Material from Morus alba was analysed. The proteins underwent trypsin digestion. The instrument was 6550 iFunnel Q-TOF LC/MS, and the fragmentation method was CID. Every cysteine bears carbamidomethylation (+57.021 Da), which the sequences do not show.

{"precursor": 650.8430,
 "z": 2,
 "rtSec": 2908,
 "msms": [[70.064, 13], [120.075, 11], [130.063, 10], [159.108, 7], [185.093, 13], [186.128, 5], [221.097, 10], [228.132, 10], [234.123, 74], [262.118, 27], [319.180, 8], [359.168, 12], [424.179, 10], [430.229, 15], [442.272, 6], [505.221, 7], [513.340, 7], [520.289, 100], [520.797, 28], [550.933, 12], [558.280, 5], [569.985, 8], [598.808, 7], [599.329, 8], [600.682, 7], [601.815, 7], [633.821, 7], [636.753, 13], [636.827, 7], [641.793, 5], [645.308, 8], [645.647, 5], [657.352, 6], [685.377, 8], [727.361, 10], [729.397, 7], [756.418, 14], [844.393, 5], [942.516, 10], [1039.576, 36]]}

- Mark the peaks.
  70.064 = P immonium; 185.093 = PS internal; 228.132 = VQ internal; 234.123 = a2+; 262.118 = b2+; 359.168 = b3+; 430.229 = y4+; 520.289 = y10++; 558.280 = y5+; 657.352 = y6+; 756.418 = y7+; 942.516 = y9+; 1039.576 = y10+

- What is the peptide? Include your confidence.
  NFPSVVVQPGEK
ID confidence: highly likely

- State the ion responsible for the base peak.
  You are looking at y10++ at m/z 520.289, which corresponds to the last 10 residues (PSVVVQPGEK), charge 2+.

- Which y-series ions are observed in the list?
  y4, y5, y6, y7, y9 and y10.